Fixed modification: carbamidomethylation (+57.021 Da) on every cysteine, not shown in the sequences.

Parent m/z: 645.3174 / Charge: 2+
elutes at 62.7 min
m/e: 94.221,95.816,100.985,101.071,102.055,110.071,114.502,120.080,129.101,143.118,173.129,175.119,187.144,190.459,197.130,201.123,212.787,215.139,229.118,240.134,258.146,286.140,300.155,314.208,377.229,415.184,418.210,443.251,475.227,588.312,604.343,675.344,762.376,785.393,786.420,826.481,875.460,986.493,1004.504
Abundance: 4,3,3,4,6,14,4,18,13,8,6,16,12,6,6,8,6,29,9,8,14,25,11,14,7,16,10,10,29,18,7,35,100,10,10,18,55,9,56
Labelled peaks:
imm. E 102.055
internal-LS-CO 173.129
y1 175.119
internal-LS 201.123
a3 258.146
b3 286.140
internal-GIE 300.155
b4 415.184
y4 418.210
internal-IELS 443.251
y5 475.227
y6 588.312
y7 675.344
y8 762.376
y9 875.460
y10-H2O 986.493
y10 1004.504
Putative IDs:
#1 DGIELSSLGGEGR	90%
Molecular formula: C52H88N16O22 | Theoretical neutral mass: 1288.6259 Da | Share of listed intensity explained: 67% | Bonds covered: 8 of 12 | Taxon: Toxoplasma gondii | Precursor neutral mass: 1288.620 Da | Residues whose order the peaks leave open: D1-I3, G10-G12

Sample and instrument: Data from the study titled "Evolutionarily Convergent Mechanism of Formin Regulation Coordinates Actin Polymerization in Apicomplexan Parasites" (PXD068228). The biological source of the sample is Toxoplasma gondii ME49. Bead-bound proteins boiled in reducing buffer, partly separated on 12% Bis-Tris gel, Coomassie-stained, excised, reduced, alkylated, trypsin-digested in gel; 2 h C18 nanoLC on Orbitrap Eclipse, data-dependent HCD MS2. Conditions of this sample: strain: ME49; extract: in-gel tryptic digest. Digestion of the proteins employed trypsin. The spectra were recorded on Orbitrap Eclipse.